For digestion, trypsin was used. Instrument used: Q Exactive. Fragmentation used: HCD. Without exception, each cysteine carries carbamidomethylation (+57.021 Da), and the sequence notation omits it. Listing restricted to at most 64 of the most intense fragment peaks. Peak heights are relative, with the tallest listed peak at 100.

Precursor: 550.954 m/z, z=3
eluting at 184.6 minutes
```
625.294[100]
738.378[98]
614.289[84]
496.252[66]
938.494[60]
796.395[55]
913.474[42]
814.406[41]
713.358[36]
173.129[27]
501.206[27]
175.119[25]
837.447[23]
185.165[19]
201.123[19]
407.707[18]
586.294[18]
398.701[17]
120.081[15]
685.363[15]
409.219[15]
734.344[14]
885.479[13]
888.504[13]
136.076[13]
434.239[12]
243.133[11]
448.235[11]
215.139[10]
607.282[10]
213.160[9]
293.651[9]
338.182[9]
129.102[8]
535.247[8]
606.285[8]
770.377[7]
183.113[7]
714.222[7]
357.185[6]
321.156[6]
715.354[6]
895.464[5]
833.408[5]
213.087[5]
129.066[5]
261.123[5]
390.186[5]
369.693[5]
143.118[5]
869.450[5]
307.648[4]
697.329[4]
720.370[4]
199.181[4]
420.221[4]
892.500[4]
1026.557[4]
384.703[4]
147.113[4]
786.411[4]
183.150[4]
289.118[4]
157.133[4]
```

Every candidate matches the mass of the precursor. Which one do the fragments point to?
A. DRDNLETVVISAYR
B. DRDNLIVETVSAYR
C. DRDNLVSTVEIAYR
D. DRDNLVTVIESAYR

Answer: D

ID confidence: 99%
What each peak is:
| m/z | ion |
|---|---|
| 136.076 | imm(Y) |
| 173.129 | VT-CO internal |
| 175.119 | y_1 |
| 183.113 | VT-H2O internal |
| 185.165 | LV-CO internal |
| 201.123 | VT internal |
| 213.160 | LV internal |
| 215.139 | IE-CO internal |
| 243.133 | IE internal |
| 307.648 | b_5++ |
| 321.156 | y_2-NH3 |
| 338.182 | y_2 |
| 357.185 | b_6++ |
| 369.693 | y_6++ |
| 398.701 | b_7-H2O++ |
| 407.707 | b_7++ |
| 409.219 | y_3 |
| 448.235 | b_8-H2O++ |
| 496.252 | y_4 |
| 501.206 | b_4 |
| 586.294 | a_5 |
| 607.282 | y_5-H2O |
| 614.289 | b_5 |
| 625.294 | y_5 |
| 685.363 | a_6 |
| 713.358 | b_6 |
| 720.370 | y_6-H2O |
| 738.378 | y_6 |
| 786.411 | a_7 |
| 796.395 | b_7-H2O |
| 814.406 | b_7 |
| 837.447 | y_7 |
| 885.479 | a_8 |
| 895.464 | b_8-H2O |
| 913.474 | b_8 |
| 938.494 | y_8 |
| 1026.557 | b_9 |